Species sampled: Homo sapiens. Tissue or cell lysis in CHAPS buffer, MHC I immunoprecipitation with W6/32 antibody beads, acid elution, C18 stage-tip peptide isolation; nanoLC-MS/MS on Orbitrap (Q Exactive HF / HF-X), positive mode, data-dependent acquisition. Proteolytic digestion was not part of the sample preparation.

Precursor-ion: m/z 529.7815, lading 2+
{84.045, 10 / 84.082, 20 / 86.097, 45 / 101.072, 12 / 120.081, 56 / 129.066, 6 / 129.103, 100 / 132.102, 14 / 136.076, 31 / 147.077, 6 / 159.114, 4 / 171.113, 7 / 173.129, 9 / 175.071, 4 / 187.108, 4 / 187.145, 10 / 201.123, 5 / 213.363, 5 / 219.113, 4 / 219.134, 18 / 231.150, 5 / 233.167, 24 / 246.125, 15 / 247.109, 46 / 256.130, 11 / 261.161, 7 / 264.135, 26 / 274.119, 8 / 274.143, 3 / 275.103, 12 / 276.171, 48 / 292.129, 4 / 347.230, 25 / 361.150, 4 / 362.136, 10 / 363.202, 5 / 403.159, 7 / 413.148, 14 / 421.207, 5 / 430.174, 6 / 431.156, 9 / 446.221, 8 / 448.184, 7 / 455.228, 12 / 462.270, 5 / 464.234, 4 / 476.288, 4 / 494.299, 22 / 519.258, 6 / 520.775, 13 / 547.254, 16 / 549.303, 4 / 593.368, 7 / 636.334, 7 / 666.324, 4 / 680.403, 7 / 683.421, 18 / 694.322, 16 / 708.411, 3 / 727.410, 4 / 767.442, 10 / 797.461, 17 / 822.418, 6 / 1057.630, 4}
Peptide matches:
1. QYSSVFKSL - almost certain, 99%
Mods: none; Precursor mass error: +3.8 ppm; Protein: HEAT repeat-containing protein 5A (HEATR5A, Q86XA9); Position in protein: 1984-1992
Fragment assignments:
{84.045, 10 [immonium Q-NH3] / 84.082, 20 [immonium K-NH3] / 86.097, 45 [immonium L/I] / 101.072, 12 [a1] / 120.081, 56 [immonium F] / 129.066, 6 [n/a] / 129.103, 100 [n/a] / 132.102, 14 [y1] / 136.076, 31 [immonium Y] / 147.077, 6 [SS-CO internal] / 159.114, 4 [SV-CO internal] / 171.113, 7 [n/a] / 173.129, 9 [n/a] / 175.071, 4 [SS internal] / 187.108, 4 [SV internal] / 187.145, 10 [n/a] / 201.123, 5 [y2-H2O] / 213.363, 5 [n/a] / 219.113, 4 [n/a] / 219.134, 18 [y2] / 231.150, 5 [n/a] / 233.167, 24 [n/a] / 246.125, 15 [n/a] / 247.109, 46 [n/a] / 256.130, 11 [SSV-H2O internal] / 261.161, 7 [n/a] / 264.135, 26 [a2] / 274.119, 8 [b2-H2O] / 274.143, 3 [SSV internal] / 275.103, 12 [b2-NH3] / 276.171, 48 [FK internal] / 292.129, 4 [b2] / 347.230, 25 [y3] / 361.150, 4 [b3-H2O] / 362.136, 10 [b3-NH3] / 363.202, 5 [FKS internal] / 403.159, 7 [n/a] / 413.148, 14 [n/a] / 421.207, 5 [SSVF internal] / 430.174, 6 [n/a] / 431.156, 9 [n/a] / 446.221, 8 [n/a] / 448.184, 7 [b4-H2O] / 455.228, 12 [b8-H2O²⁺] / 462.270, 5 [SVFK internal] / 464.234, 4 [b8²⁺] / 476.288, 4 [y4-H2O] / 494.299, 22 [y4] / 519.258, 6 [n/a] / 520.775, 13 [precursor-H2O²⁺] / 547.254, 16 [b5-H2O] / 549.303, 4 [n/a] / 593.368, 7 [y5] / 636.334, 7 [n/a] / 666.324, 4 [n/a] / 680.403, 7 [y6] / 683.421, 18 [n/a] / 694.322, 16 [b6-H2O] / 708.411, 3 [n/a] / 727.410, 4 [n/a] / 767.442, 10 [n/a] / 797.461, 17 [n/a] / 822.418, 6 [b7-H2O] / 1057.630, 4 [n/a]}